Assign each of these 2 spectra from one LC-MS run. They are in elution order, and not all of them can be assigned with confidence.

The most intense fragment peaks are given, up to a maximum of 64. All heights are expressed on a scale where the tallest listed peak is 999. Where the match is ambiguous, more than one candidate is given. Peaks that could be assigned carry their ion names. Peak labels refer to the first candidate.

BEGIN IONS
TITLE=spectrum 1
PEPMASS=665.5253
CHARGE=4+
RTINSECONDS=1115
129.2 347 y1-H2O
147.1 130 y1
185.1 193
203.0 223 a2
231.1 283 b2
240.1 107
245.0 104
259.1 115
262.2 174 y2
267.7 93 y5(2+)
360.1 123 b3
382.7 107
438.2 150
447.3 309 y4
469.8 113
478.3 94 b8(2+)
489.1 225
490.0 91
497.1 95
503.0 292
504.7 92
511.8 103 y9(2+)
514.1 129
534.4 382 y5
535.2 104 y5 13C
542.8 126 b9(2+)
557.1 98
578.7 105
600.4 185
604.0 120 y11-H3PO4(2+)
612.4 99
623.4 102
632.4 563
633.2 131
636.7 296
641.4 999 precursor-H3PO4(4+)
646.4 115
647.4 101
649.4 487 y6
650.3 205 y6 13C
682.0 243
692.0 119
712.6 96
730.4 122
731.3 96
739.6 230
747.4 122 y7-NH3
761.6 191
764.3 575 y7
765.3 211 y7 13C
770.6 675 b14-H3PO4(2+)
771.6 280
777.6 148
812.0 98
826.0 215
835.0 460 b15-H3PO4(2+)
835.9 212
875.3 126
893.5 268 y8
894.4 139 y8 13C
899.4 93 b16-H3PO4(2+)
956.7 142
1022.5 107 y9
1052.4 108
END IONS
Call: DDEEKPKIEDVGS(+79.97)DEEDDSGKDK
Reliability: good, 95%

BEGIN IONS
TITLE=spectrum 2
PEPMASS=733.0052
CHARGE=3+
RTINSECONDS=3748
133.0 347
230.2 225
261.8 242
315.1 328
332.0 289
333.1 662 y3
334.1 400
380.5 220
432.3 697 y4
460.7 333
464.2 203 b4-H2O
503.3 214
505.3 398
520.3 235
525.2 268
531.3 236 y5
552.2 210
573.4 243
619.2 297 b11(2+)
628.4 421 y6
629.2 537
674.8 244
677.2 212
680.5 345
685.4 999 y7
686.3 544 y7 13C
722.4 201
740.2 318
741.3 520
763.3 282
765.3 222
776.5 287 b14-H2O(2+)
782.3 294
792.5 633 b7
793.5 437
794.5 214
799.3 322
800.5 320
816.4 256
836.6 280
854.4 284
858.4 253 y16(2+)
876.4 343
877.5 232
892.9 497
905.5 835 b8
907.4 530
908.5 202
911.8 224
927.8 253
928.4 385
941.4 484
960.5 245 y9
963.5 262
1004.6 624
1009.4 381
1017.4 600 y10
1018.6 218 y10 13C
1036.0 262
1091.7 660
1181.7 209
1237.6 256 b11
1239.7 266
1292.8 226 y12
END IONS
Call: NMVHPNVIC(+57.02)DGC(+57.02)N(+0.98)GPVVGTR
Reliability: tentative, 40%

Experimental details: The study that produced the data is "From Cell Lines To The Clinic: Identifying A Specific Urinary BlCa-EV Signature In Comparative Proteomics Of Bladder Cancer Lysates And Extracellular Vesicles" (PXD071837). This one is from Homo sapiens. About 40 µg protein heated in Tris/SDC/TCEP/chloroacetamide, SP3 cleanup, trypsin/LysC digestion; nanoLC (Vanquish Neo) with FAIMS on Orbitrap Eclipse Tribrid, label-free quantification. For digestion, trypsin was used. Run on Orbitrap Eclipse, fragmented with HCD. The fragment scans are low resolution (about ±0.5 m/z).